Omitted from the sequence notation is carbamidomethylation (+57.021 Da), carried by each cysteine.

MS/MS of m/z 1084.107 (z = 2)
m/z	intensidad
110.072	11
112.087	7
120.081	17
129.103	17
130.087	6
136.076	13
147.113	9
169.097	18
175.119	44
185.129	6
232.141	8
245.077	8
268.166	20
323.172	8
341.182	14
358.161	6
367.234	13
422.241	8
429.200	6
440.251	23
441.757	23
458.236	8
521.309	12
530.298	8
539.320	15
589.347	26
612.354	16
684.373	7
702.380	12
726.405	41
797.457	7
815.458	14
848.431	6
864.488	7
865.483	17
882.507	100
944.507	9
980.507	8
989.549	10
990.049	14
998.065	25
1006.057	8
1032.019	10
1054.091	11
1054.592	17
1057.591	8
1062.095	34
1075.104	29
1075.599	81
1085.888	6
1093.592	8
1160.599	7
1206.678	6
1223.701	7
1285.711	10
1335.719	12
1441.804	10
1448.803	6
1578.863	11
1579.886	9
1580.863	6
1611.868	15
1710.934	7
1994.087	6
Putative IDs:
#1 TAPAVVYIEILDRHPFLGR (0.99)
Explained intensity: 77%; Organism: Homo sapiens; Precursor neutral mass: 2166.199 Da
Annotation:
y1 175.12
y2 232.14
y5 589.35
y6 726.41
y7 882.51
y10 1223.70
y10++ 612.35
y14++ 864.49
y17++ 998.07
b4 341.18
b5 440.25
b6 539.32
b7 702.38
b9 944.51
b10 1057.59
b12 1285.71
b13 1441.80
b14 1578.86
y7-NH3 865.48
y8-NH3 980.51
y9-NH3 1093.59
y10-NH3 1206.68
y11-NH3 1335.72
y12-NH3 1448.80
y13-NH3 1611.87
y14-NH3 1710.93
y17-NH3++ 989.55
b4-H2O 323.17
b5-H2O 422.24
b6-H2O 521.31
b7-H2O 684.37
b8-H2O 797.46
precursor-H2O++ 1075.10
precursor-NH3++ 1075.60
int. AP 169.10
int. PAV 268.17
int. PAVV 367.23
int. PAVVY 530.30
imm H 110.07
imm R-NH3 112.09
imm F 120.08
imm Y 136.08
y17-NH3++ 13C 990.05

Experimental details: Sample: Homo sapiens. The sample: material: bladder tissue; method: LC-MS/MS, Q Exactive HF. Digestion enzyme: trypsin. Dissociation method: HCD.